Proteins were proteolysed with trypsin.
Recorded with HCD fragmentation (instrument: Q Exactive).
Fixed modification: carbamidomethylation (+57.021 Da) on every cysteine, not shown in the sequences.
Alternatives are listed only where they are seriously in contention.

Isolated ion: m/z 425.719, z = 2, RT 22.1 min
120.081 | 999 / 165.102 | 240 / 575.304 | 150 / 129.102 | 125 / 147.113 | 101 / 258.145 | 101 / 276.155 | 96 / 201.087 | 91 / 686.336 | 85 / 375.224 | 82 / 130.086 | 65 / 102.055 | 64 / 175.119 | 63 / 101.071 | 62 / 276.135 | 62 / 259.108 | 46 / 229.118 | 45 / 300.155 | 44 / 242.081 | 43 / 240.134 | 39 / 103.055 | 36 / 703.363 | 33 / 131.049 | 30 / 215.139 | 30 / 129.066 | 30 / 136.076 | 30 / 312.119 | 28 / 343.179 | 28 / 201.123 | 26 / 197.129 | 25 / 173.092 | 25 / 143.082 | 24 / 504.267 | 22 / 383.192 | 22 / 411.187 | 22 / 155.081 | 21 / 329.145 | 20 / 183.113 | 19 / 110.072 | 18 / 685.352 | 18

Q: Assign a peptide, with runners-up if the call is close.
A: FQAEVEK
Conf.: 99%

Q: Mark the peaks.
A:
101.071,imm(Q)
102.055,imm(E)
120.081,imm(F)
129.102,y(1)-H2O
130.086,y(1)-NH3
147.113,y(1)
173.092,int(AE-CO)
201.087,int(AE)
201.123,int(EV-CO)
229.118,int(EV)
258.145,y(2)-H2O
259.108,b(2)-NH3
276.135,b(2)
276.155,y(2)
300.155,int(AEV)
329.145,int(QAE)
343.179,y(6)-H2O^2
375.224,y(3)
504.267,y(4)
575.304,y(5)
685.352,y(6)-H2O
686.336,y(6)-NH3
703.363,y(6)

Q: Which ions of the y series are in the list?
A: y1, y2, y3, y4, y5 and y6.

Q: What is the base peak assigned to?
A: m/z 120.081 is identified as imm(F), representing the immonium ion of phenylalanine.